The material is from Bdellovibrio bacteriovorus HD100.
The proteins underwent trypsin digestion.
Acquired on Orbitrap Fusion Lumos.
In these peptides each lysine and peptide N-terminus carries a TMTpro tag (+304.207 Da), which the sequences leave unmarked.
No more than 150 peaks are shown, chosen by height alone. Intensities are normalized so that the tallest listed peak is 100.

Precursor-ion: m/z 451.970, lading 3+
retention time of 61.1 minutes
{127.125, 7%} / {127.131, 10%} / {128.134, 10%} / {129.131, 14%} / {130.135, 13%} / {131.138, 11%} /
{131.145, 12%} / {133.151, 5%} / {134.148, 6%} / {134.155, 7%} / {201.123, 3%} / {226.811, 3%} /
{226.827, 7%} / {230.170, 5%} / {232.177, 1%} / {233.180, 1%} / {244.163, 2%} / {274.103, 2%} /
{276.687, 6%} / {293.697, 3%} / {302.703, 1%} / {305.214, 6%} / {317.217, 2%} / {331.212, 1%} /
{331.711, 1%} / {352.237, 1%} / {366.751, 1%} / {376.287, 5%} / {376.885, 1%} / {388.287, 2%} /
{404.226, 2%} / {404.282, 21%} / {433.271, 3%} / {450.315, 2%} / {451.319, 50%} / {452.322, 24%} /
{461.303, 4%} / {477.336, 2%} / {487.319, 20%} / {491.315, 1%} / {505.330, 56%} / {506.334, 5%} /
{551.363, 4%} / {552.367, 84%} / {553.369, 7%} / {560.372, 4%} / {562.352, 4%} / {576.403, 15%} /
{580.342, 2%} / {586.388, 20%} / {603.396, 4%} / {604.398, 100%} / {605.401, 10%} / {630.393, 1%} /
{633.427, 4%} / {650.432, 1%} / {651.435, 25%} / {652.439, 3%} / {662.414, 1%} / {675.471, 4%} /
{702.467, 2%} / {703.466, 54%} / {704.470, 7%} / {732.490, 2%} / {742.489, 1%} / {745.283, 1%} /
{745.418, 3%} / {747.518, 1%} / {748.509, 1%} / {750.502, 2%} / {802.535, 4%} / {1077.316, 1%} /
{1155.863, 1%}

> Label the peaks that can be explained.
552.367 → y2
276.687 → y2²⁺
651.435 → y3
750.502 → y4
404.282 → b1
505.330 → b2
604.398 → b3
703.466 → b4
802.535 → b5
633.427 → y3-H2O
317.217 → y3-H2O²⁺
732.490 → y4-H2O
366.751 → y4-H2O²⁺
487.319 → b2-H2O
586.388 → b3-H2O
376.287 → a1
477.336 → a2
576.403 → a3
675.471 → a4
201.123 → TV internal
305.214 → whole tag
127.125 → tag reporter
127.131 → tag reporter
128.134 → tag reporter
129.131 → tag reporter
130.135 → tag reporter
131.138 → tag reporter
131.145 → tag reporter
133.151 → tag reporter
134.148 → tag reporter
134.155 → tag reporter
506.334 → b2 13C
553.369 → y2 13C
605.401 → b3 13C
652.439 → y3 13C
704.470 → b4 13C

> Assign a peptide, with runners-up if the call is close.
VTVVVTK
Reliability: confident
Other candidates: -

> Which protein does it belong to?
Large ribosomal subunit protein bL21 (rplU, Q6MGS3), residues 58 to 64.

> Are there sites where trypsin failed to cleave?
Zero.

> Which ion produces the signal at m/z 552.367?
At m/z 552.367 the ion is y2, which denotes the last 2 residues (TK), charge 1+.

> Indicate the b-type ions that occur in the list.
b1, b2, b3, b4 and b5.